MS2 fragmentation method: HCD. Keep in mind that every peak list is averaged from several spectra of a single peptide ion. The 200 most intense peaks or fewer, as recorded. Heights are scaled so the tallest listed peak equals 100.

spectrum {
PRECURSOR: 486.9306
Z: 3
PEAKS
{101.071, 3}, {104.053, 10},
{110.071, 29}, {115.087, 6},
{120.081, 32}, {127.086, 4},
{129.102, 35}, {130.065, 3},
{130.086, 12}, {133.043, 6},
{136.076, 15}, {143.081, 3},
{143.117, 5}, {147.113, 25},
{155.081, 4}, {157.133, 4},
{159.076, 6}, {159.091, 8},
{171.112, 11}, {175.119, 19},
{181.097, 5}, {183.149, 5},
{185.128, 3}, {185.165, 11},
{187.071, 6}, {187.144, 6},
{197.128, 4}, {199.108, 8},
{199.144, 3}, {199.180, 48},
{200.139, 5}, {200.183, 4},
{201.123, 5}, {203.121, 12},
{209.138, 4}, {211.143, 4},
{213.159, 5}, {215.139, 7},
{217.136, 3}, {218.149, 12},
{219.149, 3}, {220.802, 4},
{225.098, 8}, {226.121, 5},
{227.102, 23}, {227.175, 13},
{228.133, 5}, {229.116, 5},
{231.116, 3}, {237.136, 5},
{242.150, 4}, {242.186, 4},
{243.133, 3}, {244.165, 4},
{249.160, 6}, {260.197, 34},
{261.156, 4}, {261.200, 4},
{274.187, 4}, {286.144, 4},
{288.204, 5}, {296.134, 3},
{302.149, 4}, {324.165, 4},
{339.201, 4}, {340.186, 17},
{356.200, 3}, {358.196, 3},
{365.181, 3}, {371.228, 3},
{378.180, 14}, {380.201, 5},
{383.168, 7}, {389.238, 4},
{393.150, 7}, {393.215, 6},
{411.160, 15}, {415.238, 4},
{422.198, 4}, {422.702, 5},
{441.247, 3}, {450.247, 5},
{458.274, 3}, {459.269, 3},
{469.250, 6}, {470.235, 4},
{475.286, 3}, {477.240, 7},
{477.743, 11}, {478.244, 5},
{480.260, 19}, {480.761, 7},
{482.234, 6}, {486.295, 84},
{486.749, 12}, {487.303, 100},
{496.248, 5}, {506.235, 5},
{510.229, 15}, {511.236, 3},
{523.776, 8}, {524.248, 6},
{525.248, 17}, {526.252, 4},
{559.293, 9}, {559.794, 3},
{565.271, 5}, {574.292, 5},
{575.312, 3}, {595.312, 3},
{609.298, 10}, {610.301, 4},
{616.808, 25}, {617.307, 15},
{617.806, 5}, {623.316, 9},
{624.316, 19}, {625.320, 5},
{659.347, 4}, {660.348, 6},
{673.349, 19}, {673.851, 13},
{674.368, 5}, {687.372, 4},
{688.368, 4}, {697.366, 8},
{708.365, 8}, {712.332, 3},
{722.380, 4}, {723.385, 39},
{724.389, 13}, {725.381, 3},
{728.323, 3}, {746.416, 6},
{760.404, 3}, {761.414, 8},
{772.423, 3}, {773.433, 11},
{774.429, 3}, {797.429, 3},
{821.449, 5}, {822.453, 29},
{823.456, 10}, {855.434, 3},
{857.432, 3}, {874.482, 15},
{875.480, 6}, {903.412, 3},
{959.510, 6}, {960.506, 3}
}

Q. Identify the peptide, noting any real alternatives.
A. ILDASHVVVFC[+57.0215]AK
Est. probability: 99%

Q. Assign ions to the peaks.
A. y1 = 147.113; y2 = 218.149; y3 = 378.180; y4 = 525.248; y5 = 624.316; y6 = 723.385; y7 = 822.453; y8 = 959.510; y8^2 = 480.260; y9^2 = 523.776; y10^2 = 559.293; y11^2 = 616.808; y12^2 = 673.349; b2 = 227.175; y1-H2O = 129.102; y1-NH3 = 130.086; y2-H2O = 200.139; y2-NH3 = 201.123; a2 = 199.180; int. ASH = 296.134; int. SHV = 324.165; int. DASH = 411.160; int. VVFC[+57.0215] = 506.235; immonium H = 110.071; immonium F = 120.081; immonium C(cam) = 133.043; a2 13C = 200.183; y2 13C = 219.149; y8^2 13C = 480.761; y4 13C = 526.252; y10^2 13C = 559.794; y11^2 13C = 617.307; y11^2 13C2 = 617.806; y5 13C = 625.320; y12^2 13C = 673.851; y6 13C = 724.389; y6 13C2 = 725.381; y7 13C = 823.456; y8 13C = 960.506